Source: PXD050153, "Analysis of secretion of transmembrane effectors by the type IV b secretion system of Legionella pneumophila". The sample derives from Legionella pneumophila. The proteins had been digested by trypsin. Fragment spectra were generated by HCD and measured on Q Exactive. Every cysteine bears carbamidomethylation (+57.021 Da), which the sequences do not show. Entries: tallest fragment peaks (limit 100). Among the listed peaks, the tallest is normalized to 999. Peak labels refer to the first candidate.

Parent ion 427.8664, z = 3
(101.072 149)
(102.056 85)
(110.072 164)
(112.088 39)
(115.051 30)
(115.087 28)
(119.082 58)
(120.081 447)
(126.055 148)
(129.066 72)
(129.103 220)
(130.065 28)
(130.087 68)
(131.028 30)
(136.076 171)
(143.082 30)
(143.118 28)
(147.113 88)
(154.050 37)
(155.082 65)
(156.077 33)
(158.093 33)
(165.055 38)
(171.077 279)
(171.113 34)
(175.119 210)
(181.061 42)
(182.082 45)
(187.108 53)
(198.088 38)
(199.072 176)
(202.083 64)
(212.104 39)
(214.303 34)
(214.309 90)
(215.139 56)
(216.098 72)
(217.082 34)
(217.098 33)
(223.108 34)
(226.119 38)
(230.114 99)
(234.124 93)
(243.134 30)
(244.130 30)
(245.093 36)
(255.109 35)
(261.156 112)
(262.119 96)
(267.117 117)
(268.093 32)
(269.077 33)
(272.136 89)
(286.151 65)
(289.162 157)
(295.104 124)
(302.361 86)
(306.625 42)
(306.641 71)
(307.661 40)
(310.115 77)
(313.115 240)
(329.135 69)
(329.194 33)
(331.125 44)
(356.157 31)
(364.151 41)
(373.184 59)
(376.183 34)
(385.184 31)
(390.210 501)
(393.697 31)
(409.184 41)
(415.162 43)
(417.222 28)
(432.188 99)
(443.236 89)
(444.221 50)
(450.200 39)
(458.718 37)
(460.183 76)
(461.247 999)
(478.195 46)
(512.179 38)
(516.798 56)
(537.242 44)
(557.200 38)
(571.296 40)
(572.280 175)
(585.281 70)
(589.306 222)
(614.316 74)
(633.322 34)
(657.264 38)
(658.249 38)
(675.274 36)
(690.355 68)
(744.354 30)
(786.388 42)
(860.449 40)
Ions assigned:
immonium Q 101.072
a(1) 102.056
immonium R-NH3 112.088
immonium F 120.081
y(1)-NH3 158.093
y(1) 175.119
int. NT-H2O 198.088
b(2)-H2O 199.072
int. SN 202.083
int. TQ-H2O 212.104
int. NT 216.098
b(2) 217.082
int. TQ 230.114
int. NF-CO 234.124
int. NF 262.119
y(2)-NH3 272.136
y(5)-H2O++ 286.151
y(2) 289.162
b(3)-H2O 313.115
b(3) 331.125
y(3)-NH3 373.184
y(3) 390.210
y(7)-H2O++ 393.697
y(4)-H2O 443.236
y(4)-NH3 444.221
a(4) 450.200
b(4)-H2O 460.183
y(4) 461.247
b(4) 478.195
y(5)-H2O 571.296
y(5)-NH3 572.280
y(5) 589.306
b(6)-H2O 675.274
y(6) 690.355
y(7)-H2O 786.388
Possible sequences:
1. ESNFNTQATNR (99%)
Modified residues: none; Chemical formula: C51H80N18O21; Mass error: +2.2 ppm; Intensity explained: 55%; Backbone bonds with an ion: 9 of 10; Source protein: Lysozyme C (LYZ, P00698); Taxon: Gallus gallus; Measured neutral mass: 1280.577 Da; Specificity: one end was not made by the enzyme